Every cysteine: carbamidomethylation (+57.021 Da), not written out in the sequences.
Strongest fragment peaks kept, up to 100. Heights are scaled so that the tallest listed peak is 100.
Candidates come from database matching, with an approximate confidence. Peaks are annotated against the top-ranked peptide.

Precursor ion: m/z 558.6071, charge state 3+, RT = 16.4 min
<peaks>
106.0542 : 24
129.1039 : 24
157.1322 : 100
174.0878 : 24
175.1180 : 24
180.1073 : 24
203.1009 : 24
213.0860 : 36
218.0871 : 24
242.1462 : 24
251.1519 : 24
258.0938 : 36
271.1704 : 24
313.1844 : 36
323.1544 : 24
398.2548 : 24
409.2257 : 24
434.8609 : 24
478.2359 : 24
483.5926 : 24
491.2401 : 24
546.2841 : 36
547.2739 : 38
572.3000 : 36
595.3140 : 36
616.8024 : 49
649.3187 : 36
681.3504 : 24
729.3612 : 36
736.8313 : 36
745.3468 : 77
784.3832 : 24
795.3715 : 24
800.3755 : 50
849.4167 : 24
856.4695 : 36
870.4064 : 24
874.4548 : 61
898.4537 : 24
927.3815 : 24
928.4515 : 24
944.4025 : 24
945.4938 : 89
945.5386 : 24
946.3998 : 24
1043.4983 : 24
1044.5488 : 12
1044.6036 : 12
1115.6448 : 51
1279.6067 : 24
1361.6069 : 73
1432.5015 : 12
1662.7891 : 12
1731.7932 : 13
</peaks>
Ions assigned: [(175.1180, "y1"), (546.2841, "y4"), (616.8024, "y10²⁺"), (1361.6069, "y11"), (745.3468, "y12²⁺"), (313.1844, "b3"), (800.3755, "y6-NH3"), (928.4515, "y7-NH3"), (736.8313, "y12-NH3²⁺"), (157.1322, "a2")]
Potential peptides:
- ALQEATDQRDELER | fairly confident, 90%
Formula: C67H112N22O28
Theoretical neutral mass: 1672.8016 Da
Error: -1.3 ppm
Matched intensity: 29%
Observed mass: 1672.799 Da
Residues whose order the peaks leave open: A1-L2, A5-D10, E11-E13

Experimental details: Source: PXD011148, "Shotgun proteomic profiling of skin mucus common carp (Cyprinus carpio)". Organism: Cyprinus carpio. Sample conditions: material: skin mucus; treatment: Ichthyophthirius multifiliis exposure by cohabitation; time: 1 day post-exposure; group: exposed 1 day. Enzymatic digestion was performed using trypsin. The measurements were made on TripleTOF 5600.